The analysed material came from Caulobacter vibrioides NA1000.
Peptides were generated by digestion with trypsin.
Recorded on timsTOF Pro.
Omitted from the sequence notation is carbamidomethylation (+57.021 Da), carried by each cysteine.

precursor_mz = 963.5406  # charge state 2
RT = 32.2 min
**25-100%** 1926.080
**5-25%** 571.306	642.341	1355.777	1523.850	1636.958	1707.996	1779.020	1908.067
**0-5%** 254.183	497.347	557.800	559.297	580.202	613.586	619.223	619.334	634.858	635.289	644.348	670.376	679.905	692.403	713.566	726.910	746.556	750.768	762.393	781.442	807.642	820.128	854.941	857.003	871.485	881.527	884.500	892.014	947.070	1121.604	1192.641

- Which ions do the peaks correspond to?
  b5 497.347, y6 571.306, y7 642.341, b15(2+) 726.910, y18(2+) 871.485, y12 1121.604, b14 1355.777, b16 1523.850, b17 1636.958, b18 1707.996, b19 1779.020, p 1926.080

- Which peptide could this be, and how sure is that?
  #1 ALALKPNPTHAAVAPALAAE	very high, 99%